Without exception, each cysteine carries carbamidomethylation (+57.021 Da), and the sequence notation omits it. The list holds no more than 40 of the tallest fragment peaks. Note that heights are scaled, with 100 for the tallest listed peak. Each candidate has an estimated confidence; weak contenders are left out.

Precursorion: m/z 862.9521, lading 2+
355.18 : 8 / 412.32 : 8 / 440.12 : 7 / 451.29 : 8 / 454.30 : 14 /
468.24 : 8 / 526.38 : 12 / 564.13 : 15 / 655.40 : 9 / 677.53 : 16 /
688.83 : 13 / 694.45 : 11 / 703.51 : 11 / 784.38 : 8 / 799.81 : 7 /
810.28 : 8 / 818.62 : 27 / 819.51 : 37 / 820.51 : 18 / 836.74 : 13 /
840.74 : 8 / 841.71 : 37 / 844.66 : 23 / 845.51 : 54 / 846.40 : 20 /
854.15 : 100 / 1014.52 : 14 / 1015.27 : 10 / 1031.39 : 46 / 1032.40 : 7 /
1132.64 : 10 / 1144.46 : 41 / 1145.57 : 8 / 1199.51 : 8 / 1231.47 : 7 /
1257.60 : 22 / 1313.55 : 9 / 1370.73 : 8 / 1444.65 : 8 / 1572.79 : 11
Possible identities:
1) QLLLLLCSEENMQK(+6.02) | almost certain, 99%
Modified residues: a heavy SILAC label on K14; Error: -2.8 ppm; Backbone bonds with an ion: 10 of 13; Neutral mass: 1723.890 Da; Residues the ladder does not order: Q1-L3, C7-S8
Annotation: p-H2O++ = 854.15 | y8 = 1031.39 | y9 = 1144.46 | y10 = 1257.60 | b6-NH3 = 677.53 | y4 = 526.38 | b6 = 694.45 | b13 = 1572.79 | b11 = 1313.55 | y5 = 655.40 | y6 = 784.38 | y9 M+1 = 1145.57 | y11 = 1370.73 | b4-NH3 = 451.29 | b10 = 1199.51 | b12 = 1444.65 | y3 = 412.32 | b4 = 468.24 | b3 = 355.18 | y8 M+1 = 1032.40

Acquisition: Sample species: Mus musculus. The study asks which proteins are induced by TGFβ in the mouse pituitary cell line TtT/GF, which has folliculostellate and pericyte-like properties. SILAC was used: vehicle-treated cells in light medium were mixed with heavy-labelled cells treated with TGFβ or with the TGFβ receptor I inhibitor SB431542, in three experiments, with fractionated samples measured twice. Conditions of this sample: strain: TtT/GF; material: cultured cells; silac mix: vehicle (light) and TGFβ (heavy); fraction: fraction 4. Protein digestion was performed with trypsin. Acquisition instrument: LTQ Orbitrap. Fragment m/z values are accurate only to about 0.5.